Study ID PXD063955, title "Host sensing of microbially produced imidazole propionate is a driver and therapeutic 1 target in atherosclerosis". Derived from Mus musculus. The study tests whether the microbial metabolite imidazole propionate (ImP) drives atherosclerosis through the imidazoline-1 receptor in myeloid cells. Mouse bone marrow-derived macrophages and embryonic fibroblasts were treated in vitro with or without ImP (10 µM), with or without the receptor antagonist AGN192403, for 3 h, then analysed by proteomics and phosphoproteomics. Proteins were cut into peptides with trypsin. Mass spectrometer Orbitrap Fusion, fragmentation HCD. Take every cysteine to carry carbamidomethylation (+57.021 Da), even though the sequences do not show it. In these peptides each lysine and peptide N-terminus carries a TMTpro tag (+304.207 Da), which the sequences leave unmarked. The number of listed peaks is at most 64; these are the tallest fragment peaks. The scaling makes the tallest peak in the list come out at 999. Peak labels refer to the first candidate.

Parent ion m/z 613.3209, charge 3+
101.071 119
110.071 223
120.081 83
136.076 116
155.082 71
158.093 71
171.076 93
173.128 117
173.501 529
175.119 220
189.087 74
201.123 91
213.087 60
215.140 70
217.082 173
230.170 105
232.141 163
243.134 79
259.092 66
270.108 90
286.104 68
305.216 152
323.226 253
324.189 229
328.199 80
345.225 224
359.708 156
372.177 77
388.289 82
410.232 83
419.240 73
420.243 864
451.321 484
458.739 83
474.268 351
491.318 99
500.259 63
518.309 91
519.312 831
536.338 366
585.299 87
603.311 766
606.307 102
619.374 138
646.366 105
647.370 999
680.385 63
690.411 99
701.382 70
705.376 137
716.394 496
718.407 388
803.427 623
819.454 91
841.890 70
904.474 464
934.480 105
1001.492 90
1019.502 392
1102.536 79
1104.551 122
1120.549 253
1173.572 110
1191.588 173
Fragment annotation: 175.119 y(1) +R; 232.141 y(2) +G; 345.225 y(3) +L; 474.268 y(4) +E; 603.311 y(5) +E; 716.394 y(6) +I; 803.427 y(7) +S; 904.474 y(8) +T; 1019.502 y(9) +D; 1120.549 y(10) +T; 1191.588 y(11) +A; 420.243 b(1) +D; 519.312 b(2) +V; 647.370 b(3) +Q; 718.407 b(4) +A; 819.454 b(5) +T; 934.480 b(6) +D; 158.093 y(1)-NH3; 328.199 y(3)-NH3; 585.299 y(5)-H2O; 1001.492 y(9)-H2O; 1102.536 y(10)-H2O; 1173.572 y(11)-H2O; 701.382 b(4)-NH3; 1104.551 b(8)-H2O; 491.318 a(2); 619.374 a(3); 690.411 a(4); 171.076 int. TS-H2O; 173.128 int. SI-CO; 189.087 int. TS; 201.123 int. SI; 215.140 int. IE-CO; 217.082 int. TD; 243.134 int. IE; 259.092 int. EE; 372.177 int. IEE; 101.071 Imm-Q; 305.216 intact tag
ID: DVQATDTSIEELGR (99%)
Formula: C70[13C]7H129N19[15N]2O30; Calculated mass: 1836.9390 Da; Bond coverage: 13 of 13; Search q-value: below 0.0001; Protein: Stomatin-like protein 2, mitochondrial (Stoml2, Q99JB2); Residues: 336-349; Organism: Mus musculus